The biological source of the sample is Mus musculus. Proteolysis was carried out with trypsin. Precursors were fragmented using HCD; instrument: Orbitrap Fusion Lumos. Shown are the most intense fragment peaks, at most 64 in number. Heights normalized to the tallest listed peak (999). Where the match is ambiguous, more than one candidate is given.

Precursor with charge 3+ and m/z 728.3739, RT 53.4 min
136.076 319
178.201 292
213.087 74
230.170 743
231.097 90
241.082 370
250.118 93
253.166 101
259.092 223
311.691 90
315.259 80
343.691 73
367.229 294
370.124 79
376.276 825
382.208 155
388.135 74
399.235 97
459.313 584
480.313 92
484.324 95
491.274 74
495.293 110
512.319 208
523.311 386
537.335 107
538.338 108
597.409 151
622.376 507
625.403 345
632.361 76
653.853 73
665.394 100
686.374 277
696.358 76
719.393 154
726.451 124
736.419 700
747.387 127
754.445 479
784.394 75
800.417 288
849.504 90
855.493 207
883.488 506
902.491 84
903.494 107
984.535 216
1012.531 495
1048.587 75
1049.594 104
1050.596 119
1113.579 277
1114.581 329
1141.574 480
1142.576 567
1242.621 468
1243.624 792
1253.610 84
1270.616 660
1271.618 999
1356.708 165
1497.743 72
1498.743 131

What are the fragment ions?
136.08 → imm. Y
230.17 → whole tag
253.17 → b2-NH3
311.69 → y3-CH4SO++
343.69 → y3++
370.12 → internal EEE-H2O
376.28 → y1
382.21 → b3-NH3
388.14 → internal EEE
399.24 → b3
459.31 → y2-CH4SO
484.32 → a4
495.29 → b4-NH3
512.32 → b4
523.31 → y2
597.41 → a5
622.38 → y3-CH4SO
625.40 → b5
686.37 → y3
726.45 → a6
736.42 → y4-CH4SO
754.45 → b6
800.42 → y4
849.50 → y5-CH4SO
855.49 → a7
883.49 → b7
984.54 → a8
1012.53 → b8
1113.58 → a9
1114.58 → a9 M+1
1141.57 → b9
1142.58 → b9 M+1
1242.62 → a10
1270.62 → b10
1271.62 → b10 M+1
1497.74 → b12
1498.74 → b12 M+1

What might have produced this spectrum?
IREIIEEEEEINYM[+15.9949]K[+229.1629] (almost certain, 99%)

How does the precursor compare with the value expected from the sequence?
Error -1.5 ppm vs. calculated m/z 728.3750.